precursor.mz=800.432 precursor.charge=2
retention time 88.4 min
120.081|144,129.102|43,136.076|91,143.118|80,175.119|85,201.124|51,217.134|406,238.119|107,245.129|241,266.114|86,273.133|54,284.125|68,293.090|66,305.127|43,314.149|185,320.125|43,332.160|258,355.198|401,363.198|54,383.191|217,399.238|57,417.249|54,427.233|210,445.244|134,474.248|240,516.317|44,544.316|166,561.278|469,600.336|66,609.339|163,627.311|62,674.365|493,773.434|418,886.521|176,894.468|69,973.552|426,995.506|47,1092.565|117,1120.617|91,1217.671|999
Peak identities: 175.119 = y1 | 474.248 = y4 | 561.278 = y5 | 674.365 = y6 | 773.434 = y7 | 886.521 = y8 | 973.552 = y9 | 1120.617 = y10 | 1217.671 = y11 | 609.339 = y11^2 | 284.125 = b3 | 383.191 = b4 | 627.311 = b6 | 600.336 = y11-18^2 | 266.114 = b3-18 | 355.198 = a4 | 201.124 = int SL | 217.134 = int PF-28 | 245.129 = int PF | 314.149 = int PFS-18 | 332.160 = int PFS | 445.244 = int PFSL | 544.316 = int PFSLV | 120.081 = Imm-F
Suggested sequence: [Gln->pyro-Glu]-QTAVPFSLVISPMAR
Probability: 99%
Mods: cyclisation to pyroglutamate on the N-terminus
Calculated monoisotopic mass: 1598.8490 Da
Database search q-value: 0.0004
Source protein: Protein transport protein Sec24C (PSYICH_LOCUS13853, A0A9P0GGX3)
Organism: Psylliodes chrysocephalus
Observed mass: 1598.849 Da
Order not fixed by the main ion series: Q1-A3, P12-A14

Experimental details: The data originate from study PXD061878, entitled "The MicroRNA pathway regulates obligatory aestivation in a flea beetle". This one is from Psylliodes chrysocephalus. Sample details: material: whole body, adult females (pool of 4). Digested with trypsin. Peptides were fragmented with HCD and the spectra were recorded on Q Exactive.